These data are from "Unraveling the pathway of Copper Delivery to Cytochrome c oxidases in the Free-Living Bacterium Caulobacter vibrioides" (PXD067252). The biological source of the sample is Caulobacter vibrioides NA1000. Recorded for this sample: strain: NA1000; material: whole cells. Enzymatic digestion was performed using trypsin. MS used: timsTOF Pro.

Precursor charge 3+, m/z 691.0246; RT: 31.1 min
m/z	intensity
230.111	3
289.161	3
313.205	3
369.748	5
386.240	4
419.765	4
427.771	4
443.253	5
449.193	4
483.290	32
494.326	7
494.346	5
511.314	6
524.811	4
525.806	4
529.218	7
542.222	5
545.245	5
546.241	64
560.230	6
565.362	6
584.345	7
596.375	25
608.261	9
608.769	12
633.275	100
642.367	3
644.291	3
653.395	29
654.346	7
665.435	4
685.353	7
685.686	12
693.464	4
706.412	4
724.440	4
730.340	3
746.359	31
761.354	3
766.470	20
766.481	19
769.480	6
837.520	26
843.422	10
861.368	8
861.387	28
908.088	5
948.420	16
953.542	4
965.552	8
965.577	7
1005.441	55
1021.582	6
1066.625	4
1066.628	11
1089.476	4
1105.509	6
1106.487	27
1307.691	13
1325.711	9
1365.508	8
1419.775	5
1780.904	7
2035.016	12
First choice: SGKPIIGIAQTGSDISPC[+57.0215]NR 50%; alternatively SGKPIIGIAQTGSDLSPC[+57.0215]NR 50%
I/L variants: identical fragment masses.
Precursor neutral mass: 2070.052 Da
Peak identities for the first candidate:
mz,ion
230.111,internal-QT
289.161,y2
449.193,y3
483.290,b5
524.811,b11-H2O 2+
529.218,y4-NH3
546.241,y4
596.375,b6
608.769,y11-H2O 2+
633.275,y5
644.291,y12-H2O 2+
653.395,b7
654.346,b14-H2O 2+
685.353,precursor-NH3 3+
685.686,precursor-NH3 3+ isotope
746.359,y6
766.481,b8
837.520,b9
861.387,y7
948.420,y8
965.577,b10
1005.441,y9
1066.625,b11
1106.487,y10
1307.691,b14-H2O
1325.711,b14
1780.904,y17-H2O